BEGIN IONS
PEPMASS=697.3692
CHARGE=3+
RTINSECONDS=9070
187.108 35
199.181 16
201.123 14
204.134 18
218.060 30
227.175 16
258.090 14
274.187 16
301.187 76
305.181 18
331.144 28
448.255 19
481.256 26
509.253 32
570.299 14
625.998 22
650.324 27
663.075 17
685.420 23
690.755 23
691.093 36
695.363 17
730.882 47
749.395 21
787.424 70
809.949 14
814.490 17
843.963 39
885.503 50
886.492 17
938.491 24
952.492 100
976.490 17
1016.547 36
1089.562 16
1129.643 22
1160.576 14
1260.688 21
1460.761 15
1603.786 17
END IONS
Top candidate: SVGC[Carbamidomethyl]ILAEMLSN[Deamidated]RPIFPGK
Confidence in the match: almost certain, 99%
PTMs: carbamidomethylation on C4 and deamidation on N12
Chemical formula: C92H152N24O27S2
Calculated monoisotopic mass: 2089.0700 Da
Error: +7.5 ppm
Share of listed intensity explained: 58%
Assignments: 187.108 b2, 199.181 internal IL-CO, 201.123 internal LS, 204.134 y2, 218.060 internal GC[Carbamidomethyl], 227.175 internal IL, 301.187 y3, 331.144 internal GC[Carbamidomethyl]I, 448.255 y4, 695.363 y12 2+, 730.882 y13 2+, 787.424 y14 2+, 814.490 y7, 843.963 y15 2+, 952.492 y17 2+, 1016.547 y9, 1129.643 y10, 1260.688 y11, 1460.761 y13

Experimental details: Species of origin: Homo sapiens. Sample conditions: run type: fraction series; material: cell lysate tryptic digest; method: 2D SCX-RP UHPLC-MS/MS, long gradients; fraction: SCX 100 mM salt step. Fragmentation method: HCD.